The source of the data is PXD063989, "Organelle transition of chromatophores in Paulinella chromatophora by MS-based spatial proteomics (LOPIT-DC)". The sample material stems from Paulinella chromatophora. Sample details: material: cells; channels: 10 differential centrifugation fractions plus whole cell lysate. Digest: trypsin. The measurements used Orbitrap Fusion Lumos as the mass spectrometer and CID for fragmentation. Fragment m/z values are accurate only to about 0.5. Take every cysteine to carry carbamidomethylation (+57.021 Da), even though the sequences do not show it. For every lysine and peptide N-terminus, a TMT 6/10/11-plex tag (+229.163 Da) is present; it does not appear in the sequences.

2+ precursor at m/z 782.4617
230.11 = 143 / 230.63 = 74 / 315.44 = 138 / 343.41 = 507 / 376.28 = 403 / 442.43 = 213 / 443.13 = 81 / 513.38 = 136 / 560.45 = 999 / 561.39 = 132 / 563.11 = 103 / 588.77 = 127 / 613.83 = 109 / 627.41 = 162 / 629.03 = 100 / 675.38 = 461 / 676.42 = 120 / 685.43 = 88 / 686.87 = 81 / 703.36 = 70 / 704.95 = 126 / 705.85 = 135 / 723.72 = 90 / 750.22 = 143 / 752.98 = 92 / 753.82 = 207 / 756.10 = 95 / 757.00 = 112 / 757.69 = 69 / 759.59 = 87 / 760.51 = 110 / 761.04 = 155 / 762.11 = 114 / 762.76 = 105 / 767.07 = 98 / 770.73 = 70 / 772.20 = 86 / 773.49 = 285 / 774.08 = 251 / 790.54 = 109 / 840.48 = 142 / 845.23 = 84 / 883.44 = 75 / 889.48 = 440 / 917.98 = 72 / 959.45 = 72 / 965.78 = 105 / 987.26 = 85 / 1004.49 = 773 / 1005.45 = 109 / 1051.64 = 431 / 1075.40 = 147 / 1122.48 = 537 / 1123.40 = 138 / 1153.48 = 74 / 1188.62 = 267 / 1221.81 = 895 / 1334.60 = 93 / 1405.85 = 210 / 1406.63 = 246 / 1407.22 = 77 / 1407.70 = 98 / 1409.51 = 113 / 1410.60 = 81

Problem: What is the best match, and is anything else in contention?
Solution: {"IVANFDDALK": "99%"}

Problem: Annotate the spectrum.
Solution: y3+ (560.45), y9+ (1221.81), b7+ (1004.49), y8+ (1122.48), b1+ (343.41), y4+ (675.38), b6+ (889.48), y7+ (1051.64), y1+ (376.28), precursor-H2O++ (773.49), b9+ (1188.62), b2+ (442.43), b4+ (627.41), y8+ isotope (1123.40), b3+ (513.38), y3+ isotope (561.39), y4+ isotope (676.42), b7+ isotope (1005.45), y5+ (790.54)